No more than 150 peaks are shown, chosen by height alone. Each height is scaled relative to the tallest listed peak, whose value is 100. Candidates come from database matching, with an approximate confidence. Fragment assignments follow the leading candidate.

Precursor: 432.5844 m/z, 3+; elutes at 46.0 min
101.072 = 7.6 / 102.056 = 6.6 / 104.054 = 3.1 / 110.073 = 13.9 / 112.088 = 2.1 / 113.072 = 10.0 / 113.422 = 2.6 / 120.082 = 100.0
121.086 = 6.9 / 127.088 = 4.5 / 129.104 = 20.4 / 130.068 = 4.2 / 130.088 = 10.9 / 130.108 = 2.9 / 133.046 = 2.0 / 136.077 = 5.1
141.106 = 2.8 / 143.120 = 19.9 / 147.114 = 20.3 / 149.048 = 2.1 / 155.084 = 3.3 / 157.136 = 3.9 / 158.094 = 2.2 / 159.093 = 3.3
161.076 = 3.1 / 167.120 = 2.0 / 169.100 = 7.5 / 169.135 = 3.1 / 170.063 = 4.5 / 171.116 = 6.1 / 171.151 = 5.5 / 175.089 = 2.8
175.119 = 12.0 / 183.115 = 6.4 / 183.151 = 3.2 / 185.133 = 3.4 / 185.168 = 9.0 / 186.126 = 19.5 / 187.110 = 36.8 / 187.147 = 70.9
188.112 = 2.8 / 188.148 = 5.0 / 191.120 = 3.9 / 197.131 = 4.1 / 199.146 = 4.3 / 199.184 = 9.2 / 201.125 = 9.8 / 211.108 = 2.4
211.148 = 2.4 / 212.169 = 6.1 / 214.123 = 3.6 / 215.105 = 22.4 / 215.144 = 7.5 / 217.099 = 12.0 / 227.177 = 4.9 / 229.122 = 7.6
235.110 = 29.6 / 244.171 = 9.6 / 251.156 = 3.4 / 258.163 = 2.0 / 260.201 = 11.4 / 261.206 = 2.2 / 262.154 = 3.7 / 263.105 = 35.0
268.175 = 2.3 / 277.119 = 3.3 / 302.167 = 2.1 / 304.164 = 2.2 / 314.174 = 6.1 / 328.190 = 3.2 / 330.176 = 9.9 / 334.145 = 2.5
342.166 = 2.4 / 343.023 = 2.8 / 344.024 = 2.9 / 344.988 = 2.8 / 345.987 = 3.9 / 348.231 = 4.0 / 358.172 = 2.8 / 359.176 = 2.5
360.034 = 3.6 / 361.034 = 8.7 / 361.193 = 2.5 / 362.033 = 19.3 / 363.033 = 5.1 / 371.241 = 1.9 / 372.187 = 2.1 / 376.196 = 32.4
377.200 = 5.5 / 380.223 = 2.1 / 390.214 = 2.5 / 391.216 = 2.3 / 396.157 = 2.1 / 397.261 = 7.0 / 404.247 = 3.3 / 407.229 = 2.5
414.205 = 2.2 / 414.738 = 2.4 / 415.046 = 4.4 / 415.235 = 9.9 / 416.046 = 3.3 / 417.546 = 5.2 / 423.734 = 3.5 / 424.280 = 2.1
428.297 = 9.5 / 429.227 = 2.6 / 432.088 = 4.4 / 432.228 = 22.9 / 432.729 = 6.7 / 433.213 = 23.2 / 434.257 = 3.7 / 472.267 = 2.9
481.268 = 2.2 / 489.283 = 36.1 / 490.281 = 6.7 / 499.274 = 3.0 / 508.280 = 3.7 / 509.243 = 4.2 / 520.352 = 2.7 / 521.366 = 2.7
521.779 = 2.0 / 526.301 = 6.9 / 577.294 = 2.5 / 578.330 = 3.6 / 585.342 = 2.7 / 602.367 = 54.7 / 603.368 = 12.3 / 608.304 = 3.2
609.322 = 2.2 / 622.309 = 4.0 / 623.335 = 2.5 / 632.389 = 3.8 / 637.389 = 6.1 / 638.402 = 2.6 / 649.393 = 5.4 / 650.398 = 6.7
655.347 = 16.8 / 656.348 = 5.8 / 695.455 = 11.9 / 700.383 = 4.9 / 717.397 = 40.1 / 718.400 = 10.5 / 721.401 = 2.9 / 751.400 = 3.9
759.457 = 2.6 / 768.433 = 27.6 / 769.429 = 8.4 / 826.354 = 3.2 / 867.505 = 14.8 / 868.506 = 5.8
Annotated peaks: 147.114: y1 | 260.201: y2 | 397.261: y3 | 526.301: y4 | 655.347: y5 | 768.433: y6 | 867.505: y7 | 434.257: y7 2+ | 215.144: b2 | 330.176: b3 | 129.104: y1-H2O | 130.088: y1-NH3 | 751.400: y6-NH3 | 197.131: b2-H2O | 187.147: a2 | 314.174: internal DVV | 328.190: internal LDV | 396.157: internal EEH | 509.243: internal LEEH | 102.056: immonium E | 110.073: immonium H | 130.108: y1-H2O iso1 | 261.206: y2 iso1 | 656.348: y5 iso1 | 868.506: y7 iso1
Proposed sequence: TLDVVLEEHLK [high, 99%]
Molecular formula: C58H98N14O19; Precursor error: +13.9 ppm; Intensity explained: 23%; Backbone bonds with an ion: 9 of 10; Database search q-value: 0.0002

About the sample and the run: This one is from Homo sapiens. Sample details: strain: HK-2; material: cells. Protease: trypsin. Instrument: Q Exactive (fragmentation by HCD).